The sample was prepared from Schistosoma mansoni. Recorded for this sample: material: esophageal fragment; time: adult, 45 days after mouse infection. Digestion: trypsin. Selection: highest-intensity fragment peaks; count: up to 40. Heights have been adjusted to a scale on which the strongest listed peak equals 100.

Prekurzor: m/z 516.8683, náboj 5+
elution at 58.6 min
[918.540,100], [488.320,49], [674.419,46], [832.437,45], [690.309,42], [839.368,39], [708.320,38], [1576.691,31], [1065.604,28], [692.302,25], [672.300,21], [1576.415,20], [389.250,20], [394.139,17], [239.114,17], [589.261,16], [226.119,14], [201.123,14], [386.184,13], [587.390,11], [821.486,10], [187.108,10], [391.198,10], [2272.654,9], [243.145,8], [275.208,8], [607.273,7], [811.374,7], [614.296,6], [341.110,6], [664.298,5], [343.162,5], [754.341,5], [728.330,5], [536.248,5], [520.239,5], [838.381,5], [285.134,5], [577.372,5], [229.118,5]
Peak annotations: y2 +KK 275.208; y3 +N 389.250; y4 +V 488.320; y5 +V 587.390; y6 +S 674.419; y7 +F 821.486; y8 +P 918.540; y9 +F 1065.604; b3 +KFD 391.198; b4 +E 520.239; b5 +S 607.273; b6 +T 708.320; b5-H2O 589.261; b6-H2O 690.309; internal SV 187.108; internal TV 201.123; internal DI 229.118; internal TH 239.114; internal NK 243.145; internal HF 285.134; internal NDI 343.162; internal THF 386.184
Match: KFDESTVQNDITHFPFSVVNKK
Confidence in the match: secure, 99%
Modified residues: none
Elemental formula: C117H178N30O36
Calculated monoisotopic mass: 2579.3020 Da
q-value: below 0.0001
Observed mass: 2579.305 Da